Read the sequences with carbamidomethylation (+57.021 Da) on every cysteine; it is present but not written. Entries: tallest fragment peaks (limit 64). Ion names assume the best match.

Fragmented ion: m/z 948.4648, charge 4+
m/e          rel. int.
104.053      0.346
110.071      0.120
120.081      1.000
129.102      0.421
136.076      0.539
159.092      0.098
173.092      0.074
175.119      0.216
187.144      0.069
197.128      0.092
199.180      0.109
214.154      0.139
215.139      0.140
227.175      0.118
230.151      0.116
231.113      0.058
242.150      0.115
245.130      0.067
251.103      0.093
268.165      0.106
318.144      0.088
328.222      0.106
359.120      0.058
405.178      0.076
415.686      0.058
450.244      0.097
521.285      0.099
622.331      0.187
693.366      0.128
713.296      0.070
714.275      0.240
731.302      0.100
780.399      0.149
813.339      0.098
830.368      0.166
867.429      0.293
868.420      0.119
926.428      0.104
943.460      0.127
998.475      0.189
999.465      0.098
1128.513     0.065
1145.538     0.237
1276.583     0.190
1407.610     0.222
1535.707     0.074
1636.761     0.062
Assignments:
- 104.05: imm. M
- 120.08: imm. F
- 136.08: imm. Y
- 173.09: int(AT)
- 175.12: y1
- 187.14: int(TI-CO)
- 197.13: int(TI-H2O)
- 199.18: int(II-CO)
- 214.15: a2
- 215.14: int(TI)
- 227.18: int(II)
- 230.15: int(TK)
- 242.15: b2
- 245.13: int(LM)
- 251.10: int(SY)
- 328.22: int(TII)
- 359.12: int(DNE)
- 450.24: y3
- 521.29: y4
- 622.33: y5
- 693.37: y6
- 713.30: b6-H2O
- 714.28: b6-NH3
- 731.30: b6
- 780.40: y7
- 813.34: b7-NH3
- 830.37: b7
- 867.43: y8
- 926.43: b8-NH3
- 943.46: b8
- 998.48: y9
- 1128.51: b10-NH3
- 1145.54: b10
- 1276.58: y11
- 1407.61: y12
- 1535.71: y13
- 1636.76: y14
Peptide call: QLMDNEVLMAFTSYATIILTKMMFMSSATAFQR (very high, 99%)
Elemental formula: C168H268N40O49S5 | Theoretical neutral mass: 3789.8312 Da | Bonds covered: 17 of 32 | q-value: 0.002 | Protein's organism: Mus musculus | Precursor neutral mass: 3789.830 Da

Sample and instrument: The specimen is from Mus musculus. Experimental condition: material: liver. Proteolysis was carried out with trypsin. MS instrument: LTQ Orbitrap Velos.